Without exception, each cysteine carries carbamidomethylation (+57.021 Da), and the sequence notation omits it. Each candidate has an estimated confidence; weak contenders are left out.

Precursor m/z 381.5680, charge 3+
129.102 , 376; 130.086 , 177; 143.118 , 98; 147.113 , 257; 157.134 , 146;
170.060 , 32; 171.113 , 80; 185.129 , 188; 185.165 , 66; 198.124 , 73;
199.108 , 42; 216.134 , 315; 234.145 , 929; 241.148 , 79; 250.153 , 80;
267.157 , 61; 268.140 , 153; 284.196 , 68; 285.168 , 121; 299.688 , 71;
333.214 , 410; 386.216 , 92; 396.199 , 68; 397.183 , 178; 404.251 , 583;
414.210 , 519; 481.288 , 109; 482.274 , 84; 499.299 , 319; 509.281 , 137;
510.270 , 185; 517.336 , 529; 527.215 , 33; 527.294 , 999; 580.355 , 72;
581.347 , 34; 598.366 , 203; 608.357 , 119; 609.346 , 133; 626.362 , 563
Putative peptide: QRELVLAVSK
Assignment confidence: very high
Formula: C50H91N15O15 | Error: +0.2 ppm | Matched intensity: 90% | Backbone bonds with an ion: 8 of 9 | Source protein: Apoptosis-stimulating of p53 protein 2 (TP53BP2, Q13625) | Organism: Homo sapiens
What each peak is:
m/z 129.10: y1-H2O+
m/z 130.09: y1-NH3+
m/z 143.12: int. AV-CO
m/z 147.11: y1+
m/z 157.13: int. LA-CO
m/z 171.11: int. AV
m/z 185.13: int. LA
m/z 216.13: y2-H2O+
m/z 234.15: y2+
m/z 267.16: b2-H2O+
m/z 268.14: b2-NH3+
m/z 284.20: int. VLA
m/z 285.17: b2+
m/z 333.21: y3+
m/z 386.22: a3+
m/z 396.20: b3-H2O+
m/z 397.18: b3-NH3+
m/z 404.25: y4+
m/z 414.21: b3+
m/z 499.30: a4+
m/z 509.28: b4-H2O+
m/z 510.27: b4-NH3+
m/z 517.34: y5+
m/z 527.29: b4+
m/z 598.37: a5+
m/z 608.36: b5-H2O+
m/z 626.36: b5+

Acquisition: The analysed material came from Homo sapiens. Proteolysis: trypsin. The spectra were recorded with HCD fragmentation.